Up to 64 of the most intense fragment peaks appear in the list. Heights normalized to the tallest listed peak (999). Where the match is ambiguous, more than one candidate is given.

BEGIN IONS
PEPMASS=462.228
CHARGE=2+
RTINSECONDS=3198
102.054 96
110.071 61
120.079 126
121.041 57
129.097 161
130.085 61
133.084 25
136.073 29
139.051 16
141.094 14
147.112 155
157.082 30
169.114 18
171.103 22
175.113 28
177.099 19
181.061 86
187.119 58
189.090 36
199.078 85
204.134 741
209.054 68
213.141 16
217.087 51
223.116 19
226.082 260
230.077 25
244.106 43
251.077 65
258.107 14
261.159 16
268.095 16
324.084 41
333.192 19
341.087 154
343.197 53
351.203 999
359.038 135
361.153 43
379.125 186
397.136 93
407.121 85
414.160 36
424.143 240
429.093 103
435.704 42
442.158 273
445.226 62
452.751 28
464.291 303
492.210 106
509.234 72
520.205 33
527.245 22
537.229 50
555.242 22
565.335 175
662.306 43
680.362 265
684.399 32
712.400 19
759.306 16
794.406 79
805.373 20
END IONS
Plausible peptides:
1. ENDTIFGK (99%)
Chemical formula: C40H62N10O15
Explained peaks: y(1) (147.11); y(2) (204.13); y(3) (351.20); y(4) (464.29); y(5) (565.34); y(6) (680.36); y(7) (794.41); y(1)-NH3 (130.09); y(3)-H2O (333.19); b(2)-H2O (226.08); b(4)-H2O (442.16); b(5)-H2O (555.24); a(1) (102.05); internal-ND (230.08); internal-IF (261.16); imm(F) (120.08)

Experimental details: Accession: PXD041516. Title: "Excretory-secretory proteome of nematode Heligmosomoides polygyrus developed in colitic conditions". The biological material was derived from Heligmosomoides polygyrus bakeri. Conditions of this sample: material: excretory-secretory products; time: L4 stage (6 days post infection). Digestion protease: trypsin. Instrument for these spectra: LTQ Orbitrap Elite.